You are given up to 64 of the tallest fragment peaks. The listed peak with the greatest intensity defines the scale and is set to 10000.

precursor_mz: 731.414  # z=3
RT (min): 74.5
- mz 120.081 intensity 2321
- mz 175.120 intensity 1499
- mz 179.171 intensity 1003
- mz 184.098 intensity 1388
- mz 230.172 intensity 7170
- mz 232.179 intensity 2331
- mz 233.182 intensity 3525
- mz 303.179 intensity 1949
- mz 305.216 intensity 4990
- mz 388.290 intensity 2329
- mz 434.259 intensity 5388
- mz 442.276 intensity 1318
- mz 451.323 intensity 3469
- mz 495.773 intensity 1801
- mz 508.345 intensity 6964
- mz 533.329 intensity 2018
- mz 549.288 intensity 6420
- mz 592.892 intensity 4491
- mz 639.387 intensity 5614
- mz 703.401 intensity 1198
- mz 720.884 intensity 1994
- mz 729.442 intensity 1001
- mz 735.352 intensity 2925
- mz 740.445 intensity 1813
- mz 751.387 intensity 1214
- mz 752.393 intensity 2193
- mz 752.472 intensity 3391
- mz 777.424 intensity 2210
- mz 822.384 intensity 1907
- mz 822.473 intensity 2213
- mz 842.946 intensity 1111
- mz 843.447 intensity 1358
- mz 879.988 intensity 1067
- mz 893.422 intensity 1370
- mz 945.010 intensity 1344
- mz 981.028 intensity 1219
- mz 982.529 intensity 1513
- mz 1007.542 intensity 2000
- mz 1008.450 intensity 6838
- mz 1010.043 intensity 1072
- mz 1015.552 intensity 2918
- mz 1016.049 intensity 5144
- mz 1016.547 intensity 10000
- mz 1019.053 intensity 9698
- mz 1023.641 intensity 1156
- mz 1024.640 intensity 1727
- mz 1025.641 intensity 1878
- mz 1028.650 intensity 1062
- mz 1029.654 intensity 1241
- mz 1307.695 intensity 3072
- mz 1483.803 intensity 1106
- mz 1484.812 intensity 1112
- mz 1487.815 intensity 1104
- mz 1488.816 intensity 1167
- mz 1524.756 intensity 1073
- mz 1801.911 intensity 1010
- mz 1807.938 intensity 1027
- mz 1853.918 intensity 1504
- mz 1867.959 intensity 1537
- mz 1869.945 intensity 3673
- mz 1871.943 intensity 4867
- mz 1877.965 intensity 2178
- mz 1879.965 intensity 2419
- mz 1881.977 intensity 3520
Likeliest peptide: [TMTpro]-EDGESADK[TMTpro]LMGK[TMTpro] (prob. 99%)
Mods: a TMTpro tag on the N-terminus, a TMTpro tag on K8 and a TMTpro tag on K12; Chemical formula: C75[13C]21H161N17[15N]6O31S; Calculated mass: 2191.1976 Da; Intensity explained: 38%; Cleavages seen: 10 of 11; Source protein: Breakpoint cluster region protein (Bcr, Q6PAJ1)
Fragment matches:
y1	451.323
y2	508.345
y3	639.387
y4	752.472
y5^2	592.892
y8^2	729.442
y10^2	822.473
y11^2	879.988
b1	434.259
b2	549.288
b4	735.352
b5	822.384
b6	893.422
b7	1008.450
b8^2	720.884
b9^2	777.424
b10^2	842.946
cleaved tag	305.216
b10^2 isotope	843.447

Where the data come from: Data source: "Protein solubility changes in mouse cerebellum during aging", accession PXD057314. The sample was obtained from Mus musculus. Conditions of this sample: run type: fraction series; material: cerebellum; fraction: 64. The digestion used trypsin. Precursors were fragmented using HCD; instrument: Orbitrap Exploris 480.